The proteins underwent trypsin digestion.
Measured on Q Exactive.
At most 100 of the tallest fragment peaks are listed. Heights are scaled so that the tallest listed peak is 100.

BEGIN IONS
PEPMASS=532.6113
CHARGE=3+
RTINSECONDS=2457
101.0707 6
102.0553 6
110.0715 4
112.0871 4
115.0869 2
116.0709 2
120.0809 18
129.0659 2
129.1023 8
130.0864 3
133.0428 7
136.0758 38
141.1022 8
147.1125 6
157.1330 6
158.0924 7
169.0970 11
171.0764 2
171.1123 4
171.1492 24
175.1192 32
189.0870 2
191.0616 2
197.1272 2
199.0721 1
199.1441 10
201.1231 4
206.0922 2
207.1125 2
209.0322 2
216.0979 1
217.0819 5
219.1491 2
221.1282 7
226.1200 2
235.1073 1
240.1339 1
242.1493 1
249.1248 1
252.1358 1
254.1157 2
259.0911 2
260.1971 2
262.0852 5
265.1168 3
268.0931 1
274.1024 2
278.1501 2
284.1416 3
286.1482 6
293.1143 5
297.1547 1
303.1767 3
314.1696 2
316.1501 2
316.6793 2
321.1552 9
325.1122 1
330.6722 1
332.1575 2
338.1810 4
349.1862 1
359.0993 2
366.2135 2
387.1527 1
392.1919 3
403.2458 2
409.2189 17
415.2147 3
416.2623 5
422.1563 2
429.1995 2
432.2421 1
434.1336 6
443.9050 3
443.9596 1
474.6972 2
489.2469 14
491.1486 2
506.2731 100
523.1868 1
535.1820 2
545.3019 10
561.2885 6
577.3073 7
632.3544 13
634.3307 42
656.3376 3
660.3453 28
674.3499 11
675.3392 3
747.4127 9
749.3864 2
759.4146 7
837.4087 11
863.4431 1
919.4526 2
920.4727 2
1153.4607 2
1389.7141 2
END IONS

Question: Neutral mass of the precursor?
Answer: 1594.812 Da; that is (m/z − 1.00728) times 3.

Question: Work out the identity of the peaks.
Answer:
175.12 → y1
303.18 → y2
416.26 → y3
545.30 → y4
674.35 → y5
837.41 → y6
675.34 → y10++
403.25 → b3
660.35 → b5
330.67 → b5++
759.41 → b6
158.09 → y1-NH3
286.15 → y2-NH3
656.34 → y5-H2O
919.45 → y7-NH3
219.15 → a2
632.35 → a5
422.16 → int. YEE
101.07 → Imm-Q
102.06 → Imm-E
112.09 → Imm-R-NH3
120.08 → Imm-F
136.08 → Imm-Y

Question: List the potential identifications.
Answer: VFRQEVYEEIQR, confident, 99%
Probably co-isolated: VVDTC[Carbamidomethyl]TGDLGAPAYR, 3+, precursor 532.26. Ions: b2 199.14, b3 314.17, y2 338.18, y3 409.22, b4 415.21, y4 506.27, y5 577.31, y6 634.33, y7 747.41